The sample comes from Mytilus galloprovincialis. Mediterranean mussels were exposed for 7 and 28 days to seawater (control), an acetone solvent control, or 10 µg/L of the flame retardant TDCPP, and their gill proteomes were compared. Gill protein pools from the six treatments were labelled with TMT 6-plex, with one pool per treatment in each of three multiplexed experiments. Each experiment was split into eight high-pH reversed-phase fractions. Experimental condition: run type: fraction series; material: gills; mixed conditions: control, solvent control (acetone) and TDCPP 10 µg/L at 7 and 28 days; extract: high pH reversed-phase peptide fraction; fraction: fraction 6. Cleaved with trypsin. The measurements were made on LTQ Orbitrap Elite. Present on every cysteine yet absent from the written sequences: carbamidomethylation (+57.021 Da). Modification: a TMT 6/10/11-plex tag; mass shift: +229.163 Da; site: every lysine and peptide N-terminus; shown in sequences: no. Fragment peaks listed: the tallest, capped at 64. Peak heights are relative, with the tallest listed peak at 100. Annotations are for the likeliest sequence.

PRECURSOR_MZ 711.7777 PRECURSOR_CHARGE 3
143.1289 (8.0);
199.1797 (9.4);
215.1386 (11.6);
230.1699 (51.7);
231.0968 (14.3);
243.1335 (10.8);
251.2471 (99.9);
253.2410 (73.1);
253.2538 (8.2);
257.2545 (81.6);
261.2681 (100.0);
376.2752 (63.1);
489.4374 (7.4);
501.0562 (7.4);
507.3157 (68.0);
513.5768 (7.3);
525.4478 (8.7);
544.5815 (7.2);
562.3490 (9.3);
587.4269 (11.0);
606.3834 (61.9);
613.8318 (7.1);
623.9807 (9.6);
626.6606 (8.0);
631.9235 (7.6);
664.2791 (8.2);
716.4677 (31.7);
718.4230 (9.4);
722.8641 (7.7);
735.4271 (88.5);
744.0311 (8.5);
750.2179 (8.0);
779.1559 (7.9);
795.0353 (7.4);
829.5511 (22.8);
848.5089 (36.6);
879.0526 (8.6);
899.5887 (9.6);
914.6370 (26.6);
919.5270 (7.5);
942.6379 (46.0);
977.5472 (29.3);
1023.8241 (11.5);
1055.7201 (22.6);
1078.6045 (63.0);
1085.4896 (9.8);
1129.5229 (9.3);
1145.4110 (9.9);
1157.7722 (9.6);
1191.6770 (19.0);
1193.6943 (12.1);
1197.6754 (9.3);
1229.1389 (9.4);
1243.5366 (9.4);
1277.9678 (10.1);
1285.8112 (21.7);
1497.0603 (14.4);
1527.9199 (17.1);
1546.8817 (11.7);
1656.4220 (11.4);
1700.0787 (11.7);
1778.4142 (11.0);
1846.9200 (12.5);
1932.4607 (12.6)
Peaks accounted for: 376.2752 y1 | 507.3157 y2 | 606.3834 y3 | 735.4271 y4 | 848.5089 y5 | 977.5472 y6 | 1078.6045 y7 | 1191.6770 y8 | 1546.8817 y11 | 587.4269 b1 | 716.4677 b2 | 829.5511 b3 | 942.6379 b4 | 1055.7201 b5 | 1285.8112 b7 | 1527.9199 b9 | 914.6370 a4 | 215.1386 internal IT | 231.0968 internal TE | 243.1335 internal EL | 230.1699 tag ion
Proposed sequence: KELLITEIEVMK - firm
Molecular formula: C89[13C]12H176N17[15N]3O26S | Error: +0.6 ppm | Intensity explained: 50% | Bond coverage: 11 of 11 | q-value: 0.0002 | Species: Mytilus galloprovincialis | Measured neutral mass: 2132.311 Da | Stretches of unproven order: none